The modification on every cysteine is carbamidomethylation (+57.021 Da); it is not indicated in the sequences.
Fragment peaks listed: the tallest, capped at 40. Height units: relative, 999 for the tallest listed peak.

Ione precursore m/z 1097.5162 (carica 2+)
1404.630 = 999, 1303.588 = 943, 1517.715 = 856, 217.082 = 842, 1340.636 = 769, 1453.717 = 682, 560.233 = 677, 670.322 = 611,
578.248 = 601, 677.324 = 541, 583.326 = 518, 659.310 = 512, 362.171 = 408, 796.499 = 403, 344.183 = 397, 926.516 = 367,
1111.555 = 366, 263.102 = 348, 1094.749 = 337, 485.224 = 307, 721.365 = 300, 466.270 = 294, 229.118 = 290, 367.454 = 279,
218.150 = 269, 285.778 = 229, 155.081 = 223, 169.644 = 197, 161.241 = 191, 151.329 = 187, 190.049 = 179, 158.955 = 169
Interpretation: SEVDFVITFEELDGM[Oxidation]FTAK (0.90)
Elemental formula: C99H148N20O34S
Theoretical neutral mass: 2193.0188 Da
Precursor mass error: -0.4 ppm
Share of listed intensity explained: 64%
Cleavages seen: 8 of 18
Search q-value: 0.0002
Protein: 4Fe-4S binding domain protein (ANACAC_03651, B0MJ46)
Position in protein: 359-377
Organism: Anaerostipes caccae
Precursor neutral mass: 2193.018 Da
What each peak is: 218.150: y_2; 466.270: y_4; 670.322: y_6; 1303.588: y_11; 1404.630: y_12; 1517.715: y_13; 217.082: b_2; 578.248: b_5; 1340.636: y_12-CH4SO; 1453.717: y_13-CH4SO; 560.233: b_5-H2O; 659.310: b_6-H2O; 229.118: int EV; 263.102: int DF; 362.171: int VDF

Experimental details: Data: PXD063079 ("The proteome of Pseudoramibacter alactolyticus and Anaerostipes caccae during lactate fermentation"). The study covers Anaerostipes caccae and Pseudoramibacter alactolyticus. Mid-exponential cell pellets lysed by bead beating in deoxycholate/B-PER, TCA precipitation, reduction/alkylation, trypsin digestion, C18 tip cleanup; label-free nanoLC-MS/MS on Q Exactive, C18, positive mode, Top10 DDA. The proteins had been digested by trypsin. Mass spectrometer Q Exactive, fragmentation HCD.